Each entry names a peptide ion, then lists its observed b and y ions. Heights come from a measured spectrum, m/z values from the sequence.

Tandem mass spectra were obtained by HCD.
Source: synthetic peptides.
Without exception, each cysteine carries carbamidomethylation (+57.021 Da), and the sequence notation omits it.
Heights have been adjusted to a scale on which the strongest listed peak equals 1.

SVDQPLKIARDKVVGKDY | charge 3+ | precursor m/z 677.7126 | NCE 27
182.081 0.21 y1; 187.108 0.45 b2; 297.108 0.17 y2; 302.135 0.16 b3; 425.203 0.04 y3
430.193 0.07 b4; 482.225 0.13 y4; 575.814 0.04 y10++; 581.293 0.09 y5; 612.341 0.06 b11++
632.356 0.08 y11++; 676.388 0.07 b12++; 680.361 0.04 y6; 696.404 0.08 y12++; 725.922 0.06 b13++
752.946 0.06 y13++; 775.457 0.23 b14++; 801.472 1.00 y14++; 803.967 0.07 b15++; 808.456 0.04 y7
865.502 0.16 y15++; 868.015 0.21 b16++; 881.509 0.02 b8; 923.015 0.92 y16++; 925.528 0.08 b17++

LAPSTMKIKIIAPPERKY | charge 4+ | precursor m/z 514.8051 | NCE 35
182.081 0.11 y1; 185.128 0.33 b2; 199.111 0.01 y4+++; 233.642 0.02 y3++; 310.176 0.03 y2
346.690 0.07 y5++; 361.891 0.02 b10+++; 395.216 1.00 y6++; 405.580 0.02 y10+++; 423.265 0.01 b12+++
430.735 0.12 y7++; 443.275 0.01 y11+++; 466.277 0.04 y3; 485.791 0.09 b9++; 487.277 0.04 y8++
529.653 0.01 y13+++; 542.333 0.29 b10++; 543.819 0.04 y9++; 563.336 0.07 y14+++; 592.346 0.19 y15+++
595.320 0.08 y4; 607.866 0.05 y10++; 624.697 0.14 y16+++; 648.376 0.01 y17+++; 664.408 0.02 y11++
692.373 0.65 y5; 728.456 0.02 y12++; 729.396 0.02 b7; 789.425 0.84 y6; 793.976 0.04 y13++
844.500 0.04 y14++; 860.462 0.33 y7; 888.016 0.05 y15++; 970.575 0.03 b9; 973.547 0.12 y8
1083.659 0.06 b10; 1086.631 0.04 y9; 1214.726 0.02 y10

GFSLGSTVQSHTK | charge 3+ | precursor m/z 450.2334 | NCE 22
147.113 0.03 y1; 205.097 0.26 b2; 248.160 0.05 y2; 292.129 0.10 b3; 300.659 0.02 y5++
350.193 0.02 y6++; 385.219 0.02 y3; 400.717 0.03 y7++; 444.233 0.45 y8++; 472.251 0.10 y4
472.743 0.66 y9++; 529.285 0.26 y10++; 572.801 1.00 y11++; 600.310 0.19 y5; 699.378 0.06 y6
800.426 0.04 y7; 887.458 0.03 y8; 944.480 0.22 y9

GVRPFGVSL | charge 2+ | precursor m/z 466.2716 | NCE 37
132.102 0.73 y1; 157.097 0.05 b2; 219.134 0.80 y2; 307.674 0.02 b6++; 313.198 0.45 b3
357.208 0.02 b7++; 400.724 0.01 b8++; 410.251 0.01 b4; 557.319 0.09 b5; 614.341 1.00 b6
713.409 0.32 b7; 775.446 0.04 y7; 800.441 0.12 b8

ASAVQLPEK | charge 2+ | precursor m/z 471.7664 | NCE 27
147.113 0.07 y1; 159.076 0.47 b2; 230.114 0.19 b3; 276.155 0.03 y2; 307.679 0.04 y5++
329.182 0.09 b4; 357.213 0.16 y6++; 373.208 0.66 y3; 392.732 0.08 y7++; 436.248 0.09 y8++
457.241 0.03 b5; 486.292 0.32 y4; 570.325 0.03 b6; 614.351 0.80 y5; 713.419 0.71 y6
784.456 1.00 y7; 796.420 0.01 b8; 871.488 0.23 y8

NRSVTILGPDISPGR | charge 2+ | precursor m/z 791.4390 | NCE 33
175.119 0.21 y1; 271.151 0.09 b2; 329.193 0.10 y3; 358.183 0.11 b3; 416.225 0.09 y4
529.309 1.00 y5; 558.299 0.06 b5; 741.389 0.06 y7; 784.468 0.09 b7; 798.410 0.28 y8
911.495 0.15 y9; 1024.579 0.11 y10; 1053.569 0.87 b10; 1125.626 0.15 y11; 1224.695 0.08 y12
1253.685 0.06 b12; 1311.727 0.15 y13

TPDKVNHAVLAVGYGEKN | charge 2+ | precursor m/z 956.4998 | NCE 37
133.061 0.05 y1; 199.108 0.29 b2; 261.156 1.00 y2; 314.135 0.28 b3; 390.198 0.11 y3
442.230 0.43 b4; 447.220 0.34 y4; 481.756 0.35 b9++; 538.298 0.24 b10++; 541.298 0.35 b5
573.817 0.20 b11++; 610.283 0.17 y5; 623.351 0.05 b12++; 651.862 0.03 b13++; 655.341 0.19 b6
667.305 0.53 y6; 766.373 0.22 y7; 792.400 0.20 b7; 837.410 0.21 y8; 863.437 0.37 b8
890.473 0.05 b17++; 950.494 0.16 y9; 962.505 0.26 b9; 1049.563 0.10 y10; 1075.589 0.22 b10
1120.600 0.10 y11; 1146.627 0.24 b11; 1245.695 0.11 b12; 1257.659 0.10 y12; 1302.716 0.06 b13
1371.702 0.08 y13; 1465.780 0.03 b14; 1470.770 0.04 y14

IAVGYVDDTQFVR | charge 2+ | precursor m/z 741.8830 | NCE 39
175.119 0.36 y1; 185.128 1.00 b2; 274.187 0.09 y2; 284.197 0.04 b3; 341.218 0.06 b4
421.256 0.10 y3; 504.282 0.01 b5; 549.314 0.08 y4; 650.362 0.71 y5; 765.389 0.42 y6
880.416 0.55 y7; 979.484 0.44 y8; 1142.548 0.15 y9; 1199.569 0.57 y10; 1298.638 0.14 y11
1369.675 0.06 y12